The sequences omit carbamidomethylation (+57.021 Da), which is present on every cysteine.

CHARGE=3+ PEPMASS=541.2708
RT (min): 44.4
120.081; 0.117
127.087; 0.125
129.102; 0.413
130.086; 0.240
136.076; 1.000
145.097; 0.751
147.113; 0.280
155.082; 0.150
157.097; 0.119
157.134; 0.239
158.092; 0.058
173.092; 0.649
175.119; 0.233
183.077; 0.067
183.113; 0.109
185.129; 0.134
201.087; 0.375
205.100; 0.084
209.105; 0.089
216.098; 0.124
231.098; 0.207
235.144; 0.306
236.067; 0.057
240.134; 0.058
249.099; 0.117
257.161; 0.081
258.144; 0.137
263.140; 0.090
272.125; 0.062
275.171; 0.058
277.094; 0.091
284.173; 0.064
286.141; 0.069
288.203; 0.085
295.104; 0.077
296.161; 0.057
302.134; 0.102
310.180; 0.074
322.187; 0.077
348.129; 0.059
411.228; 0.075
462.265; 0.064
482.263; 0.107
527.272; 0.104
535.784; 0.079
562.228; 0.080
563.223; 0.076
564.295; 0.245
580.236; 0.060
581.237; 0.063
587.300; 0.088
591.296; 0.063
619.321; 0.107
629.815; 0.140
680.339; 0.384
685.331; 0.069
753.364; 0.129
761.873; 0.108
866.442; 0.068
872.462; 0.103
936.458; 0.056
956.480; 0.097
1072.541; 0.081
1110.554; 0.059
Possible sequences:
  TAEAIAEGM[Oxidation]LHATYK (0.95)
Modified residues: oxidation on M9
Mass error: +5.4 ppm
Intensity explained: 44%
Protein match: Probable cytosol aminopeptidase (pepA, Q73QZ3)
Location: 103-117
Taxon: Treponema denticola
Residues whose order the peaks leave open: T1-A2, A4-E7, G8-L10
Annotation: 147.11 y1; 310.18 y2; 411.23 y3; 482.26 y4; 619.32 y5; 936.46 y8; 173.09 b2; 302.13 b3; 129.10 y1-H2O; 130.09 y1-NH3; 872.46 y8-CH4SO; 1072.54 y10-CH4SO; 155.08 b2-H2O; 145.10 a2; 272.13 AEA internal; 322.19 LHA internal; 136.08 Imm-Y

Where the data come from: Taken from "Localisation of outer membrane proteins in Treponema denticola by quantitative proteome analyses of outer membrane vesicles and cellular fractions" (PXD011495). The sample was sourced from Treponema denticola ATCC 35405. Recorded for this sample: strain: ATCC 35405. enzyme=trypsin. The fragmentation method was HCD, and the measurements were made on Q Exactive.